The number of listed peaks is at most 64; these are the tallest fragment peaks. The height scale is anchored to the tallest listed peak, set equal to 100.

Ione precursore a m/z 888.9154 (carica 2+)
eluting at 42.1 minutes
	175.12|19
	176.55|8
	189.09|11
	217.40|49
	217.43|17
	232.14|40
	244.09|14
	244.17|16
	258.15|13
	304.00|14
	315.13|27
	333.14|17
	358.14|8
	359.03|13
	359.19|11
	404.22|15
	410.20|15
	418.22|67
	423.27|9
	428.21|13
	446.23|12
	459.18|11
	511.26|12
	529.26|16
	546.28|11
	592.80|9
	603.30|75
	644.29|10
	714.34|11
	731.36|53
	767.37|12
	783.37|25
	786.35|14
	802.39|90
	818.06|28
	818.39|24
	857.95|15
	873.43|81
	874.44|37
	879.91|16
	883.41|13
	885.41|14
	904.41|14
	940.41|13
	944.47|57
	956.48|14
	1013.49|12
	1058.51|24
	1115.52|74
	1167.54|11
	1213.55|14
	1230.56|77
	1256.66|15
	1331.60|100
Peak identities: {"175.12": "y1", "189.09": "b2", "232.14": "y2", "258.15": "int(SGL)", "315.13": "b4-H2O", "333.14": "b4", "358.14": "int(N(deam)GNA)", "359.19": "int(TSGL)", "418.22": "y3", "428.21": "b5-H2O", "446.23": "b5", "529.26": "b6-H2O", "546.28": "y4", "603.30": "y5", "644.29": "b7-H2O", "714.34": "y6-NH3", "731.36": "y6", "786.35": "y16-NH3++", "802.39": "y7", "873.43": "y8", "879.91": "precursor-H2O++", "904.41": "b10", "944.47": "y9", "1058.51": "y10", "1115.52": "y11", "1213.55": "b14-H2O", "1230.56": "y12", "1331.60": "y13"}
Match: STSGLTN(deam)GNAAAQGQWGR
ID confidence: firm, 99%
PTMs: deamidation on N7
Elemental formula: C72H113N25O28
Error: -1.4 ppm
Explained intensity: 69%
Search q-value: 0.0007
Source protein: 7-dehydrocholesterol reductase (DHCR7, Q5E9J5)
Protein positions: 14-31
Observed mass: 1775.816 Da
Order taken from the database: S1-T2, S3-G4

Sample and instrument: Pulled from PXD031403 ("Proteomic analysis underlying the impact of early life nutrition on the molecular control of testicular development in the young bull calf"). organism=Bos taurus. Experimental condition: material: testes parenchyma. enzyme=trypsin. These are HCD spectra acquired on Q Exactive.